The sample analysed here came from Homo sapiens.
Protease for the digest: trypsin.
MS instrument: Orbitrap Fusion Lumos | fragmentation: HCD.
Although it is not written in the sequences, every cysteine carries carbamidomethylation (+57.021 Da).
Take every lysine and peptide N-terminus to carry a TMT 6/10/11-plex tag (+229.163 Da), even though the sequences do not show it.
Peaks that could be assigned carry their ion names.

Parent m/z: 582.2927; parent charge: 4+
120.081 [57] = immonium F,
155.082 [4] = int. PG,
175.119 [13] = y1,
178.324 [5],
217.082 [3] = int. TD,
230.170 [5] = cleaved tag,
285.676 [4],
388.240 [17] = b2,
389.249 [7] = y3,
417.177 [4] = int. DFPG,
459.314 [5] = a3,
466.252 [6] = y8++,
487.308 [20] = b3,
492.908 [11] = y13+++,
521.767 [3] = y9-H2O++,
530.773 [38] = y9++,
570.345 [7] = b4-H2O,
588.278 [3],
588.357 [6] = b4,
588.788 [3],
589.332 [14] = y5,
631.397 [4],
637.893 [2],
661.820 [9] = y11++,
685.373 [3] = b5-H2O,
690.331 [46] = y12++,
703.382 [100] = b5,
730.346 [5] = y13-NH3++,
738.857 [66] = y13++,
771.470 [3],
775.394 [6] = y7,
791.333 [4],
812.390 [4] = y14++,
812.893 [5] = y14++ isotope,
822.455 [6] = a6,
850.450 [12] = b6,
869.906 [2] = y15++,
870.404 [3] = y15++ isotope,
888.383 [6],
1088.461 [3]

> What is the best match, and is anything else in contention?
1) GTVTDFPGFDERADAETLR, 0.99

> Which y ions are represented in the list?
y1, y3, y5, y7, y8, y9, y11, y12, y13, y14 and y15.

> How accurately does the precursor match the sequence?
From the calculated m/z, 582.2933, an error of -1.0 ppm follows.